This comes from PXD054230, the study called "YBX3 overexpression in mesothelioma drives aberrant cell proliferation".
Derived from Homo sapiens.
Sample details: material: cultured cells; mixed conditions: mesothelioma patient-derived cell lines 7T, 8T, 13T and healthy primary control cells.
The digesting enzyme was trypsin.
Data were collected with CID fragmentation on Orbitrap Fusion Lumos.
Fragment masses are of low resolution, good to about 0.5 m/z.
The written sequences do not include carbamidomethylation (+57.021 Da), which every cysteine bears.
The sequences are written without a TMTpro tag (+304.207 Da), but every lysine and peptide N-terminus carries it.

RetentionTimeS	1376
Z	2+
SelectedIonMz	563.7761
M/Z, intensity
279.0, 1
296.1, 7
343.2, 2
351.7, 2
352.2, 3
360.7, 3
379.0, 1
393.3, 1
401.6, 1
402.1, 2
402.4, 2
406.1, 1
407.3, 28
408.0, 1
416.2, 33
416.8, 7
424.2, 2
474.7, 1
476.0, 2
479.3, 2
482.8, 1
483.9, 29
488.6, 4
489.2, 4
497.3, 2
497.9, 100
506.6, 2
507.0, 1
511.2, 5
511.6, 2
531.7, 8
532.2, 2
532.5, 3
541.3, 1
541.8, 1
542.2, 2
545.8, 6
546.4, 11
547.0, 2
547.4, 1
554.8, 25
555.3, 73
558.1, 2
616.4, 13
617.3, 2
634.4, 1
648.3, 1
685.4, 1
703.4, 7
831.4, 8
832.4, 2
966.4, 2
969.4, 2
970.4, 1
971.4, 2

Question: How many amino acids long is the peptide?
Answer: The peptide is 7 residues long.

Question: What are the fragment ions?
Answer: 296.1 y2 +YN | 511.2 y4 +SQ | 616.4 b3 +SSH | 703.4 b4 +S | 352.2 b4(2+) | 831.4 b5 +Q | 416.2 b5(2+) | 497.9 b6(2+) +Y | 407.3 b5-H2O(2+) or y3-NH3 | 554.8 parent-H2O(2+) | 617.3 b3 iso1 | 832.4 b5 iso1

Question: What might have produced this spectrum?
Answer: SSHSQYN
Assignment confidence: 95%

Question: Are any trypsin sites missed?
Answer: None present.

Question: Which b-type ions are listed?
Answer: b3, b4, b5 and b6.

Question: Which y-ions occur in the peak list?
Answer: y2 and y4.